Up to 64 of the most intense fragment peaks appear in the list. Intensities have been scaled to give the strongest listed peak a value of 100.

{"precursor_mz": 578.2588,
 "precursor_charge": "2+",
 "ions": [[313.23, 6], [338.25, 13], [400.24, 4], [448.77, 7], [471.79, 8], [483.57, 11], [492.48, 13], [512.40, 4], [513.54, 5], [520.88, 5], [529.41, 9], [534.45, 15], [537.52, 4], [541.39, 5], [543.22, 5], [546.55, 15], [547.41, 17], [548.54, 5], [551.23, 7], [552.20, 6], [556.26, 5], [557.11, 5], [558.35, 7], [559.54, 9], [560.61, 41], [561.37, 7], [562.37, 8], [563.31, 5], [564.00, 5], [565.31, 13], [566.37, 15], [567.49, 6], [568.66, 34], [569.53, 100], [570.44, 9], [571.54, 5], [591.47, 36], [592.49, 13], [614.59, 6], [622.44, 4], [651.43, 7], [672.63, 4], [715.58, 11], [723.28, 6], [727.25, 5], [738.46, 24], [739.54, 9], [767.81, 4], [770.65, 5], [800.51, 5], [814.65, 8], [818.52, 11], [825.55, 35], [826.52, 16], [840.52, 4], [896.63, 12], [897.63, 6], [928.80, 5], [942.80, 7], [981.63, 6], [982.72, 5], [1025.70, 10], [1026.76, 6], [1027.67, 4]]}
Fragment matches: 338.25 is y2, 534.45 is y4, 591.47 is y5, 738.46 is y6, 825.55 is y7, 896.63 is y8, 492.48 is y9 2+, 520.88 is y10 2+, 565.31 is b6, 622.44 is b7, 818.52 is b9, 981.63 is b10, 483.57 is y9-H2O 2+, 313.23 is b4-H2O, 400.24 is b5-H2O, 547.41 is b6-H2O, 800.51 is b9-H2O, 569.53 is p-H2O 2+, 548.54 is b6-H2O iso1, 592.49 is y5 iso1, 739.54 is y6 iso1, 826.52 is y7 iso1, 897.63 is y8 iso1, 982.72 is b10 iso1
Assignment: DGSASM[Oxidation]GPVYR, 0.99
Modified residues: oxidation on M6
Share of listed intensity explained: 54%
Stretches of unproven order: P8-V9

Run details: Sample from Selaginella moellendorffii. Recorded for this sample: run type: fraction series; material: green tissue; extract: native protein extract, size exclusion chromatography; fraction: SEC fraction 04. Protease for the digest: trypsin. Measured on Orbitrap Fusion Lumos. Fragment tolerance: 0.5 m/z.